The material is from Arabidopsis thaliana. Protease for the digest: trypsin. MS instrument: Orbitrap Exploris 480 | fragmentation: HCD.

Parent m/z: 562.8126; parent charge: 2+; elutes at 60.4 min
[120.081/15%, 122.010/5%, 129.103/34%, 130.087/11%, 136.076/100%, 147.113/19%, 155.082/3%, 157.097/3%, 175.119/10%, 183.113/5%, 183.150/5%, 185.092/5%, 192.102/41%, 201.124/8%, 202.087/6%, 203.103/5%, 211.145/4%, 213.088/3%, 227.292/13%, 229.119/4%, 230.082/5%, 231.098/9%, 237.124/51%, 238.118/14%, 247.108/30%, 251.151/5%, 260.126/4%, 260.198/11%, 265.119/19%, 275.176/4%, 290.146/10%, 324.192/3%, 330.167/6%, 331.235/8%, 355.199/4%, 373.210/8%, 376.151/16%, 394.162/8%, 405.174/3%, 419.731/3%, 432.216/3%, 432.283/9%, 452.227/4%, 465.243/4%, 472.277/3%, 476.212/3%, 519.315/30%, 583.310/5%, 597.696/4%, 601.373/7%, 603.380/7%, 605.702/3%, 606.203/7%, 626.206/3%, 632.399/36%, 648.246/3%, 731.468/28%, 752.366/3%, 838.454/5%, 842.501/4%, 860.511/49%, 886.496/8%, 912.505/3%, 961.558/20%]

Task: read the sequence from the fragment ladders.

The precursor ion (m/z 562.8126, charge 2+) has a neutral mass of 1123.611 Da.

y series | from C-terminus | start H2O + H+ (19.018):
y1 147.113: +128.095 = K
y2 260.198: +113.085 = L/I
y3 331.235: +71.037 = A
y4 432.283: +101.048 = T
y5 519.315: +87.032 = S
y6 632.399: +113.084 = L/I
y7 731.468: +99.069 = V
y8 860.511: +129.043 = E
y9 961.558: +101.047 = T
From: last y ion; to: whole peptide (MH+); difference: 163.06 = Y

The b ions, taken from the N-terminus, build up from a proton (1.007):
b2 265.119: +264.112 = a gap, perhaps T + Y
b3 394.162: +129.043 = E

Match: YTEVISTALK, calculated mass 1123.612 Da. Note that the steps do not separate L from I.

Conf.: 0.99
Annotated peaks: 129.103 y1-H2O; 130.087 y1-NH3; 136.076 imm(Y); 147.113 y1; 183.113 internal-IS-H2O; 201.124 internal-IS; 203.103 internal-TE-CO; 213.088 internal-TE-H2O; 229.119 internal-EV; 231.098 internal-TE; 237.124 a2; 247.108 b2-H2O; 260.126 internal-STA; 260.198 y2; 265.119 b2; 330.167 internal-TEV; 331.235 y3; 373.210 internal-ISTA; 376.151 b3-H2O; 394.162 b3; 432.283 y4; 472.277 y9-H2O 2+; 519.315 y5; 632.399 y6; 731.468 y7; 842.501 y8-H2O; 860.511 y8; 961.558 y9